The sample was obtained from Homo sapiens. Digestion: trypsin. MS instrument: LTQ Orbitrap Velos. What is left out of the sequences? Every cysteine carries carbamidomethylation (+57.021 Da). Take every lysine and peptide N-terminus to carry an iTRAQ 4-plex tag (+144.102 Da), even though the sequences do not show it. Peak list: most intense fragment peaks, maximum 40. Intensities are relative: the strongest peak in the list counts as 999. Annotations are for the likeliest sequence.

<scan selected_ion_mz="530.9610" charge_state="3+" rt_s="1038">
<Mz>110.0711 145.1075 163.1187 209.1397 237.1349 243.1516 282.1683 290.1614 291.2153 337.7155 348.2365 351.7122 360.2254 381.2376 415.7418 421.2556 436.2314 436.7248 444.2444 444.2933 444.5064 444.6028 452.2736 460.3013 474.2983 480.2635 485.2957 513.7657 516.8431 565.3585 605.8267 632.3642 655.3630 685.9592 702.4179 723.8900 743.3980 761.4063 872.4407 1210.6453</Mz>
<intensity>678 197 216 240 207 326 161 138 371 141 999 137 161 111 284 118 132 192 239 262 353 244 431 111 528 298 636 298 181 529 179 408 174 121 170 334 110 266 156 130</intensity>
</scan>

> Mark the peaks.
291.2153: y1, 348.2365: y2, 485.2957: y3, 243.1516: y3++, 632.3642: y4, 761.4063: y5, 513.7657: y7++, 1210.6453: y9, 605.8267: y9++, 655.3630: y10++, 282.1683: b1, 381.2376: b2, 452.2736: b3, 565.3585: b4, 702.4179: b5, 351.7122: b5++, 415.7418: b6++, 480.2635: b7++, 743.3980: y5-H2O, 872.4407: y6-NH3, 436.2314: y6-H2O++, 436.7248: y6-NH3++, 421.2556: int(VALH), 110.0711: immonium H

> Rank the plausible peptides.
HVALHQEFHGK
Confidence: 99%